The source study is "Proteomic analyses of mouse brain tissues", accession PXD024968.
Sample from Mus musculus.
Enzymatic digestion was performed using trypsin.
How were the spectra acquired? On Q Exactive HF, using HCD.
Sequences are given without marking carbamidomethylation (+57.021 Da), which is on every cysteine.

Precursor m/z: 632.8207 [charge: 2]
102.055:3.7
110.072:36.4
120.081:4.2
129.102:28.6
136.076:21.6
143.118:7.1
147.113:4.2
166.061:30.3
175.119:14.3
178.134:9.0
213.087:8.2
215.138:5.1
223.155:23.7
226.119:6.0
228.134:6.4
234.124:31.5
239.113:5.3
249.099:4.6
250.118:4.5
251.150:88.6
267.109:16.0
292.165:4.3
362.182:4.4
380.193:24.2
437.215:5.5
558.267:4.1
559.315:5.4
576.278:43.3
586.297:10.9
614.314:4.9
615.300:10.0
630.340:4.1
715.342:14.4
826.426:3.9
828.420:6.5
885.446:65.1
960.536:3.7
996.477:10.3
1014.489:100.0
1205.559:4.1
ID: LHEGIEYTFR
Confidence: 0.99
Mods: none; Chemical formula: C58H85N15O17; Monoisotopic mass: 1263.6248 Da; Precursor error: +1.6 ppm; Share of listed intensity explained: 73%; Cleavages seen: 7 of 9
Matched peaks: {"imm E": 102.055, "imm H": 110.072, "imm F": 120.081, "imm Y": 136.076, "y1": 175.119, "a2": 223.155, "internal-HE-CO": 239.113, "internal-HE-H2O": 249.099, "b2": 251.150, "internal-HE": 267.109, "b3-H2O": 362.182, "b3": 380.193, "b4": 437.215, "y9++": 576.278, "y4": 586.297, "y5": 715.342, "y6": 828.420, "y7": 885.446, "y8-H2O": 996.477, "y8": 1014.489}